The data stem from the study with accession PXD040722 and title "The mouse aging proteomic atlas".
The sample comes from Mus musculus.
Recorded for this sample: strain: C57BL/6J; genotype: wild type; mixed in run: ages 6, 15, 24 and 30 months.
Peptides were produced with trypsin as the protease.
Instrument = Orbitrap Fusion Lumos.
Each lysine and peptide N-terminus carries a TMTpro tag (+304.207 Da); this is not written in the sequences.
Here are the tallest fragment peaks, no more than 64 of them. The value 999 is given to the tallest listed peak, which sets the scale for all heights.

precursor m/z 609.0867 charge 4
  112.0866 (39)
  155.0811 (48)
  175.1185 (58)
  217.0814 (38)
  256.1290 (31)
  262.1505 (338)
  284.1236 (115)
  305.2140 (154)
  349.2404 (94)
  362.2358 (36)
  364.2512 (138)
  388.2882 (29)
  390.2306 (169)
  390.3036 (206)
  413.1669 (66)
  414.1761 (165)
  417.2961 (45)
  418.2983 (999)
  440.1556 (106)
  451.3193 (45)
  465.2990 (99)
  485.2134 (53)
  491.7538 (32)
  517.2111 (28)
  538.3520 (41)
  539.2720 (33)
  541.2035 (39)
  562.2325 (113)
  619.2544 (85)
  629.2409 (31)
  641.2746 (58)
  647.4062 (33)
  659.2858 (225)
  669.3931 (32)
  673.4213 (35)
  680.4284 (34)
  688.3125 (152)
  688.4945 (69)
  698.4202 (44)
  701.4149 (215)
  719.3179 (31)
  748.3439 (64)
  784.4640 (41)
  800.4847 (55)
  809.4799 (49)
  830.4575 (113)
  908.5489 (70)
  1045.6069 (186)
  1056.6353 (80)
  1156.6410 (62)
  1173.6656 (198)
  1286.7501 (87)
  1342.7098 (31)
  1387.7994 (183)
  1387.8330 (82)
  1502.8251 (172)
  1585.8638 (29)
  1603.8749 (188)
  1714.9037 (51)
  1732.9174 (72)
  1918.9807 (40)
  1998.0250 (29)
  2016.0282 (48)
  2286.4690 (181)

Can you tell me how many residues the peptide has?
It has 16 residues.

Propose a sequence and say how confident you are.
IPGEETDTIQHVKDSR
Probability correct: 0.99

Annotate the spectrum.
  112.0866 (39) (immonium R-NH3)
  155.0811 (48) (int(PG))
  175.1185 (58) (y1)
  217.0814 (38) (int(TD))
  256.1290 (31) (unassigned)
  262.1505 (338) (y2)
  284.1236 (115) (int(PGE))
  305.2140 (154) (tag ion)
  349.2404 (94) (unassigned)
  362.2358 (36) (unassigned)
  364.2512 (138) (unassigned)
  388.2882 (29) (unassigned)
  390.2306 (169) (unassigned)
  390.3036 (206) (a1)
  413.1669 (66) (int(PGEE))
  414.1761 (165) (unassigned)
  417.2961 (45) (unassigned)
  418.2983 (999) (b1)
  440.1556 (106) (unassigned)
  451.3193 (45) (unassigned)
  465.2990 (99) (unassigned)
  485.2134 (53) (unassigned)
  491.7538 (32) (unassigned)
  517.2111 (28) (unassigned)
  538.3520 (41) (unassigned)
  539.2720 (33) (unassigned)
  541.2035 (39) (unassigned)
  562.2325 (113) (unassigned)
  619.2544 (85) (unassigned)
  629.2409 (31) (int(PGEETD))
  641.2746 (58) (unassigned)
  647.4062 (33) (int(VKD))
  659.2858 (225) (unassigned)
  669.3931 (32) (unassigned)
  673.4213 (35) (a4)
  680.4284 (34) (unassigned)
  688.3125 (152) (unassigned)
  688.4945 (69) (unassigned)
  698.4202 (44) (unassigned)
  701.4149 (215) (b4)
  719.3179 (31) (unassigned)
  748.3439 (64) (unassigned)
  784.4640 (41) (int(HVKD))
  800.4847 (55) (unassigned)
  809.4799 (49) (y4)
  830.4575 (113) (b5)
  908.5489 (70) (y5)
  1045.6069 (186) (y6)
  1056.6353 (80) (unassigned)
  1156.6410 (62) (y7-NH3)
  1173.6656 (198) (y7)
  1286.7501 (87) (y8)
  1342.7098 (31) (unassigned)
  1387.7994 (183) (y9)
  1387.8330 (82) (unassigned)
  1502.8251 (172) (y10)
  1585.8638 (29) (y11-H2O)
  1603.8749 (188) (y11)
  1714.9037 (51) (y12-H2O)
  1732.9174 (72) (y12)
  1918.9807 (40) (y14)
  1998.0250 (29) (y15-H2O)
  2016.0282 (48) (y15)
  2286.4690 (181) (unassigned)

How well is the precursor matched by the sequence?
Theoretical m/z = 609.0862, thus error = +0.8 ppm.

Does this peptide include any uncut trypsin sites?
Cleavage did not occur after K13; the total is 1.